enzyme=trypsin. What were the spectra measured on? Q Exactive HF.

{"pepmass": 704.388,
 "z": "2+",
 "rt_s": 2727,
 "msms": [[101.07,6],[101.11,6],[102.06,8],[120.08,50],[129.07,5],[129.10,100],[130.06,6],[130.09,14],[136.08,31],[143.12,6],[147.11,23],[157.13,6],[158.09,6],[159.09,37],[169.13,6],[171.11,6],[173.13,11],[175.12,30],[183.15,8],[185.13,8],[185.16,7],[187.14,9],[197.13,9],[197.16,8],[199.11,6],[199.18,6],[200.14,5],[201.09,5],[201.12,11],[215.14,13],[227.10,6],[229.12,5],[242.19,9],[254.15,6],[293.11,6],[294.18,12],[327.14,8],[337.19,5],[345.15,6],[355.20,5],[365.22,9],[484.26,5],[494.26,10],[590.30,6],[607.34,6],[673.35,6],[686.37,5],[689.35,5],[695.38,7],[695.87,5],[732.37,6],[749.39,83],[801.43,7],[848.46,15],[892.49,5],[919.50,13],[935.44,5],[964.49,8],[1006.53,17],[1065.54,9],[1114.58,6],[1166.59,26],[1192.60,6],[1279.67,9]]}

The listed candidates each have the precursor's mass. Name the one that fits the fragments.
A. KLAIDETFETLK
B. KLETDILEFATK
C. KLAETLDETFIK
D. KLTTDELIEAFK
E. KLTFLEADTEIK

D, namely KLTTDELIEAFK. Looking at matched b and y ions, we get 4 for A, 4 for B, 4 for C, 11 for D and 5 for E.

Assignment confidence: 0.99
Interpreted peaks: 147.11: y1 | 294.18: y2 | 365.22: y3 | 494.26: y4 | 607.34: y5 | 964.49: y8 | 1065.54: y9 | 1166.59: y10 | 1279.67: y11 | 242.19: b2 | 801.43: b7 | 129.10: y1-18 | 130.09: y1-17 | 101.11: a1 | 695.38: precursor-18(2+) | 695.87: precursor-17(2+) | 102.06: immonium E | 120.08: immonium F